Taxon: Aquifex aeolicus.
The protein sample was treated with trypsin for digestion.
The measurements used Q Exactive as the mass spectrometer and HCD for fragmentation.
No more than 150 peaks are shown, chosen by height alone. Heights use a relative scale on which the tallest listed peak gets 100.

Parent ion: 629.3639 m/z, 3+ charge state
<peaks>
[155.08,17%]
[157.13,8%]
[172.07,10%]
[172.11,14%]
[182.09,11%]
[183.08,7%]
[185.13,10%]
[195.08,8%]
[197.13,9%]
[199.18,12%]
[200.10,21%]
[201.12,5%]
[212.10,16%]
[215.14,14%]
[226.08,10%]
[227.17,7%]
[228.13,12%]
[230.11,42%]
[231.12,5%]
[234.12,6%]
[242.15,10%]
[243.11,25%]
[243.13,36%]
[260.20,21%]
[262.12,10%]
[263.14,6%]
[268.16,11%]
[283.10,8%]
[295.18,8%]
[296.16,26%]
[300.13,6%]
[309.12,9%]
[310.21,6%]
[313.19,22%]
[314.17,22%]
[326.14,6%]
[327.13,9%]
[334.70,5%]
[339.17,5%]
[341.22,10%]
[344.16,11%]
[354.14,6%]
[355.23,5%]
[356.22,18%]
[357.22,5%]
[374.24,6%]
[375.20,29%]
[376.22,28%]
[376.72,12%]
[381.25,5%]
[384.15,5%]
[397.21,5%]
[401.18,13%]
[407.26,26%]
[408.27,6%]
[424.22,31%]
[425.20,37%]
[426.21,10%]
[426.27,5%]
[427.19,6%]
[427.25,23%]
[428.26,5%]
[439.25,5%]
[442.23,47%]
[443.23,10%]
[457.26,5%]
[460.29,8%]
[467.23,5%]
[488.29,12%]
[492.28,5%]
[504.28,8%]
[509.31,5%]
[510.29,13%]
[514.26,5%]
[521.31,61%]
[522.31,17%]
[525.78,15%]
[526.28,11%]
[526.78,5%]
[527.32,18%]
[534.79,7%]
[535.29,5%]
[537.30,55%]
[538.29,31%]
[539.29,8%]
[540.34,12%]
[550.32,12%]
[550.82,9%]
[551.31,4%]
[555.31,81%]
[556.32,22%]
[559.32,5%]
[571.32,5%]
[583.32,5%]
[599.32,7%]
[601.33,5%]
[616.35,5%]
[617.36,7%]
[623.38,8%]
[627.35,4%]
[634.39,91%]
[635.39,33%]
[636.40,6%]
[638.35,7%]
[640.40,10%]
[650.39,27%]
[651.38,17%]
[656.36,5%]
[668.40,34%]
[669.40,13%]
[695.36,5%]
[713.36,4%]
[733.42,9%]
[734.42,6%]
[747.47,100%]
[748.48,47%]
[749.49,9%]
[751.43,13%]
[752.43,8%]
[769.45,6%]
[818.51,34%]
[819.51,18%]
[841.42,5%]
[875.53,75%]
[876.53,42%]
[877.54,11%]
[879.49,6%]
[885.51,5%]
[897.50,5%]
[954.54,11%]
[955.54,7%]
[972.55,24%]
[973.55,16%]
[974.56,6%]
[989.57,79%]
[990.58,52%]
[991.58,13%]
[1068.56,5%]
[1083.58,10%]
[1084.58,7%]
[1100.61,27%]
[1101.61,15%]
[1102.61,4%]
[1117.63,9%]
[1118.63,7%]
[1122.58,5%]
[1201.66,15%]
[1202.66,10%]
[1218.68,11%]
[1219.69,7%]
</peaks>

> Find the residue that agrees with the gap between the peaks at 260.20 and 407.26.
Taking the difference yields 147.06, in agreement with phenylalanine (F), residue mass 147.07.

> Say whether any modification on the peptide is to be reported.
No, there is none to report.

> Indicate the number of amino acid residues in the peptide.
17 residues long.

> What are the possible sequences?
- QALELITQNGALLNFLK [confident, 99%]

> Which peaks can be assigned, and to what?
157.13  internal AL-CO
172.07  internal NG
172.11  a2
182.09  b2-H2O
183.08  b2-NH3
185.13  internal AL
197.13  internal IT-H2O
199.18  internal LI-CO
200.10  b2
212.10  internal TQ-H2O
215.14  internal IT
227.17  internal LI
228.13  internal LN
230.11  internal TQ
231.12  internal TQ isotope
234.12  internal NF-CO
242.15  internal GAL
243.11  internal QN
243.13  internal LE
260.20  y2
262.12  internal NF
295.18  b3-H2O
296.16  b3-NH3
300.13  internal QNG
313.19  b3
314.17  internal ALE
326.14  internal TQN-H2O
341.22  internal LLN
344.16  internal TQN
355.23  internal GALL
374.24  y6++
375.20  internal LNF
401.18  internal TQNG
407.26  y3
408.27  y3 isotope
424.22  b4-H2O
425.20  b4-NH3
426.21  b4-NH3 isotope
427.25  internal ALEL
428.26  internal ALEL isotope
442.23  b4
443.23  b4 isotope
457.26  internal ELIT
488.29  internal LLNF
504.28  y4-NH3
521.31  y4
522.31  y4 isotope
527.32  a5
537.30  b5-H2O
555.31  b5
556.32  b5 isotope
559.32  y10++
601.33  y11-NH3++
617.36  y5-NH3
634.39  y5
635.39  y5 isotope
636.40  y5 2nd isotope
640.40  a6
650.39  b6-H2O
651.38  b6-H2O isotope
668.40  b6
669.40  b6 isotope
747.47  y6
748.48  y6 isotope
749.49  y6 2nd isotope
751.43  b7-H2O
769.45  b7
818.51  y7
819.51  y7 isotope
875.53  y8
876.53  y8 isotope
877.54  y8 2nd isotope
879.49  b8-H2O
897.50  b8
972.55  y9-NH3
973.55  y9-NH3 isotope
974.56  y9-NH3 2nd isotope
989.57  y9
990.58  y9 isotope
991.58  y9 2nd isotope
1068.56  b10
1100.61  y10-NH3
1101.61  y10-NH3 isotope
1102.61  y10-NH3 2nd isotope
1117.63  y10
1118.63  y10 isotope
1122.58  b11-NH3
1201.66  y11-NH3
1202.66  y11-NH3 isotope
1218.68  y11
1219.69  y11 isotope